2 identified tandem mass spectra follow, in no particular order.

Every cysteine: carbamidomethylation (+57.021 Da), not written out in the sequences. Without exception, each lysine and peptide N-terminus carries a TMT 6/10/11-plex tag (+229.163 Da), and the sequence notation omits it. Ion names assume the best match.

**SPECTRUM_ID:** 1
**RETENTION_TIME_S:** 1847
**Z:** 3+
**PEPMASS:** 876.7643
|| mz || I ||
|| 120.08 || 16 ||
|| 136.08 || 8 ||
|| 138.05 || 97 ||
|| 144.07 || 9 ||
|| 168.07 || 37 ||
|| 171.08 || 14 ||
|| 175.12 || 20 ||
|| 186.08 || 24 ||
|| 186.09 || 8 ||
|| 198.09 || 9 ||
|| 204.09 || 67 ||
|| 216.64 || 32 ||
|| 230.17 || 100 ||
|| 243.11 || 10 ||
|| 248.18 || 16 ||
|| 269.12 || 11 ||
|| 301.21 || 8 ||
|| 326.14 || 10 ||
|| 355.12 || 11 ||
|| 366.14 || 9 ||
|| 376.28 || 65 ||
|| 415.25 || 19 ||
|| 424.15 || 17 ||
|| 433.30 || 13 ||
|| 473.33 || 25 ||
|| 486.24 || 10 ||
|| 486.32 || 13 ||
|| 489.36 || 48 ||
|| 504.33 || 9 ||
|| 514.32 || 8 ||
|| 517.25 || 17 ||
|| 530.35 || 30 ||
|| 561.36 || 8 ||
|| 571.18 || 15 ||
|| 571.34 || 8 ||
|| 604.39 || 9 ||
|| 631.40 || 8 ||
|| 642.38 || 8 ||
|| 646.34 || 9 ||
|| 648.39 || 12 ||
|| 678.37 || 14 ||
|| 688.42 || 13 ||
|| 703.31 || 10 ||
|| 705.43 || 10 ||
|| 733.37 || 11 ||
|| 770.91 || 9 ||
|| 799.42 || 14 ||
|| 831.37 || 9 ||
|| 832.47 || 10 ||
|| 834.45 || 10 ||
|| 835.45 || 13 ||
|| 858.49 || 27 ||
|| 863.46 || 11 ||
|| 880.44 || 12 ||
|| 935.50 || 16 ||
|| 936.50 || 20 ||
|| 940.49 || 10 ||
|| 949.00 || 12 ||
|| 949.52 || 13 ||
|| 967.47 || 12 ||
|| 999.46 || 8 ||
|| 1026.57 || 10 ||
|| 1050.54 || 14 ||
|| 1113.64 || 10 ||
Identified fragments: 376.28 [y1] | 489.36 [y2] | 604.39 [y3] | 705.43 [y4] | 1026.57 [y7] | 301.21 [b1] | 415.25 [b2] | 514.32 [b3] | 571.34 [b4] | 642.38 [b5] | 733.37 [y12-NH3^2] | 486.32 [a3] | 138.05 [ox HexNAc fragment] | 144.07 [ox HexNAc fragment] | 168.07 [ox HexNAc-2H2O] | 186.08 [ox HexNAc-H2O] | 204.09 [ox HexNAc] | 366.14 [ox HexHexNAc] | 949.00 [Y0^2] | 1050.54 [Y1^2] | 186.09 [internal-AN] | 243.11 [internal-GAN] | 136.08 [imm Y] | 230.17 [cleaved tag]
What it could be:
1) ANVGAN[Glycan:HexNAc2Hex2]DTGYTDIK via the M+1 peak (0.90)
PTMs: an N-glycan of composition HexNAc2Hex2 on N6 | Chemical formula: C104[13C]8H181N21[15N]2O48

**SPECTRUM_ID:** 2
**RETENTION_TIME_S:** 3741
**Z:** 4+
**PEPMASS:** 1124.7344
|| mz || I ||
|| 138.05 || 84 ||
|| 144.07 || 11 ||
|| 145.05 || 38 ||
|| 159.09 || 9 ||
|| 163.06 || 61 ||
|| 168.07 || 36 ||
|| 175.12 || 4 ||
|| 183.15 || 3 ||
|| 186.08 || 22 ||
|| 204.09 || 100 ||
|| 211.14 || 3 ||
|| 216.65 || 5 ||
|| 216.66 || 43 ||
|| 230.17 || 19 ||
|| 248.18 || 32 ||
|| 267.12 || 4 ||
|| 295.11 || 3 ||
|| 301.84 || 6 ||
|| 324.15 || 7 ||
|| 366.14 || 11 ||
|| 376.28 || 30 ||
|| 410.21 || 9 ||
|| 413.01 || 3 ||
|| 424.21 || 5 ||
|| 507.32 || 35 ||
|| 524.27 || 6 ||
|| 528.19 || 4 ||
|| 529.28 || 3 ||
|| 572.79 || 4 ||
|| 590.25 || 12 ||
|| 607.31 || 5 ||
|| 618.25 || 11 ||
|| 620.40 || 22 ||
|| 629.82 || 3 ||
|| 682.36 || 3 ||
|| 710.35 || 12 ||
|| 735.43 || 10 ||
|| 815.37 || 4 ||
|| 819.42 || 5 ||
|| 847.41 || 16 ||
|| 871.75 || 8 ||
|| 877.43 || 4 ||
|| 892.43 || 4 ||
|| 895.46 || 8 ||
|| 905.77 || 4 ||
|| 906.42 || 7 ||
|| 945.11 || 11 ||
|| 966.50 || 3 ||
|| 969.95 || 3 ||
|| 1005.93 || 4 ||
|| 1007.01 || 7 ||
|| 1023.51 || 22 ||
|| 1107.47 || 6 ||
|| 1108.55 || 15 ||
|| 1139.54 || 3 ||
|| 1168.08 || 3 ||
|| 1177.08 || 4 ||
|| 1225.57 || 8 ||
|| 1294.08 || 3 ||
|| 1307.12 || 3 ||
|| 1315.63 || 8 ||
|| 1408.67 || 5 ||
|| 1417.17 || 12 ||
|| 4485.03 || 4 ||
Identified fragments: 376.28 [y1] | 507.32 [y2] | 620.40 [y3] | 735.43 [y4] | 895.46 [y5] | 966.50 [y6] | 1023.51 [y7] | 1225.57 [y9] | 892.43 [y14^2] | 524.27 [b2] | 710.35 [b3] | 847.41 [b4] | 424.21 [b4^2] | 529.28 [b6^2] | 572.79 [b7^2] | 629.82 [b8^2] | 1005.93 [b15^2] | 682.36 [a3] | 819.42 [a4] | 138.05 [ox HexNAc fragment] | 144.07 [ox HexNAc fragment] | 168.07 [ox HexNAc-2H2O] | 186.08 [ox HexNAc-H2O] | 204.09 [ox HexNAc] | 366.14 [ox HexHexNAc] | 528.19 [ox Hex2HexNAc] | 877.43 [Y0^3] | 945.11 [Y1^3] | 1315.63 [Y0^2] | 1417.17 [Y1^2] | 183.15 [internal-PL-CO] | 211.14 [internal-PL] | 324.15 [internal-WH] | 159.09 [imm W] | 230.17 [cleaved tag]
What it could be:
1) MYWHPLSN[Glycan:HexNAc2Hex9]FSDGACDIMK via the M+1 peak (0.90)
PTMs: an N-glycan of composition HexNAc2Hex9 on N8 | Chemical formula: C182[13C]8H294N28[15N]2O87S3

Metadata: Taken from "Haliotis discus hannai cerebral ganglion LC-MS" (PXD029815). The material is from Haliotis discus hannai. The study asks why abalone movement behaviour differs between day and night. Cerebral ganglia of Haliotis discus hannai were collected at midnight (group D) and noon (group L) and compared by TMT quantitative proteomics; the labelled peptide mix was fractionated into 10 fractions, each run once. Experimental condition: run type: fraction series; material: cerebral ganglion; time of day: 00:00 (group D) and 12:00 (group L) mixed in TMT set. The protease used was trypsin. MS/MS on LTQ FT, fragmentation by HCD.